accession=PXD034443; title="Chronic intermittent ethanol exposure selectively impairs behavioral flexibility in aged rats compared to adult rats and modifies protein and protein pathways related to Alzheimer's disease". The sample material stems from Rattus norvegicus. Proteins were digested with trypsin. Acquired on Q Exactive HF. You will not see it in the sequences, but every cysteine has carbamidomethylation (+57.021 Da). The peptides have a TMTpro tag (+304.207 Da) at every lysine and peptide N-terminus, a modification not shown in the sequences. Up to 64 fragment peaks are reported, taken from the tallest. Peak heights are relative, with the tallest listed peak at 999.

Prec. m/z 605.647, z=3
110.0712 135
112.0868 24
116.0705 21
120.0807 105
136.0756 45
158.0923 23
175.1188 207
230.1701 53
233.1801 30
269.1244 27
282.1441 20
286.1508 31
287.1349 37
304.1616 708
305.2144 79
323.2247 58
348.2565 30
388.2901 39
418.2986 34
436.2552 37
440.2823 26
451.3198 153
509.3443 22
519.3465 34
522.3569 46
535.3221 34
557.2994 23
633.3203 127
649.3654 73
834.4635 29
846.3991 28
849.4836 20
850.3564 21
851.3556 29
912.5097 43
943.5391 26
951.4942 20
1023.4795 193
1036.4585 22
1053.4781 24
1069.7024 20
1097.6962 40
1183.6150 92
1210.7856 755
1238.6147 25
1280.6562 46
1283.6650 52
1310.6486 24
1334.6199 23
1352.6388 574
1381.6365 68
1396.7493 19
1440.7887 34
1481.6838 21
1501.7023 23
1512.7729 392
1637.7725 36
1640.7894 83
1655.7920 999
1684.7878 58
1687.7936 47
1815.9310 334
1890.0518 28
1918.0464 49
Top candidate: MVNLSVPDTIDER and a sodium ion in place of a proton (+21.982 Da), position not fixed by the fragments
Estimated confidence: 90%
Other candidates: none close
Assigned peaks: 112.09 is imm(R-17); 158.09 is y1-17; 175.12 is y1; 286.15 is y2-18; 287.13 is y2-17; 304.16 is y2; 305.21 is cleaved tag; 436.26 is b1; 535.32 is b2; 633.32 is y5; 649.37 is b3; 849.48 is b5; 850.36 is y7-17; 1036.46 is y9-17; 1053.48 is y9; 1283.67 is b9; 1396.75 is b10